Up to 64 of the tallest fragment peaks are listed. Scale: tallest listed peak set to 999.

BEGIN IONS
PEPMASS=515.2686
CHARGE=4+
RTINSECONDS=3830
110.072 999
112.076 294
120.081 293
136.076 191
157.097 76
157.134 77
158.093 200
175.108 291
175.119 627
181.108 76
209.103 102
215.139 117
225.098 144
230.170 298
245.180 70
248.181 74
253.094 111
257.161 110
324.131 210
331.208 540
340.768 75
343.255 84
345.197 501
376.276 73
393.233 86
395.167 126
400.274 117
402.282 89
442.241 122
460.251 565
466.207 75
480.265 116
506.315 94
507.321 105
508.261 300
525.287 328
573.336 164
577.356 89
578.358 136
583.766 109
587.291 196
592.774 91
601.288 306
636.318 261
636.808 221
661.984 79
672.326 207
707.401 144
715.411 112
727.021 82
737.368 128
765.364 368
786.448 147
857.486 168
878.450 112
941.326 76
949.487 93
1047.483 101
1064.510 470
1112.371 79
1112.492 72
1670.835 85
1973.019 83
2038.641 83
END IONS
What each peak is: {"175.119": "y(1) +R", "331.208": "y(3) +GV", "460.251": "y(4) +E", "573.336": "y(5) +L", "715.411": "y(7) +AA", "786.448": "y(8) +A", "857.486": "y(9) +A", "345.197": "b(1) +[+229.1629]-D", "508.261": "b(2) +Y", "636.318": "b(3) +Q", "765.364": "b(4) +E", "878.450": "b(5) +I", "949.487": "b(6) +A", "1064.510": "b(7) +D", "601.288": "b(8)^2+ +H", "636.808": "b(9)^2+ +A", "672.326": "b(10)^2+ +A", "158.093": "y(1)-17", "257.161": "y(2)-17", "442.241": "y(4)-18", "1047.483": "b(7)-17", "592.774": "b(8)-17^2+", "480.265": "a(2)", "737.368": "a(4)", "157.097": "int GV", "181.108": "int HA-28", "209.103": "int HA", "225.098": "int DH-28", "253.094": "int DH", "324.131": "int ADH", "395.167": "int ADHA", "110.072": "imm(H)", "136.076": "imm(Y)", "230.170": "intact tag"}
Ranking:
  [+229.1629]-DYQEIADHAAAALEGVR: 99%
Elemental formula: C86[13C]4H141N24[15N]O30
Calculated mass: 2057.0381 Da
Error: +3.5 ppm
Explained intensity: 70%
Cleavages seen: 14 of 16
Protein: Poly [ADP-ribose] polymerase (KIW84_074439, A0A9D4VTX5)
Species: Pisum sativum
Residues the ladder does not order: G15-V16

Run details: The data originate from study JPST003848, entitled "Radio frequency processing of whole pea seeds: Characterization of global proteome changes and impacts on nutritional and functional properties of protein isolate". In terms of species, the sample is from Lathyrus oleraceus subsp. oleraceus. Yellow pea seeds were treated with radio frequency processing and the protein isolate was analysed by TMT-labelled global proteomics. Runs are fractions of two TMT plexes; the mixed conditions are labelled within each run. Experimental condition: material: seed protein isolate. Cleavage enzyme: trypsin. How were the spectra acquired? On Q Exactive, using HCD.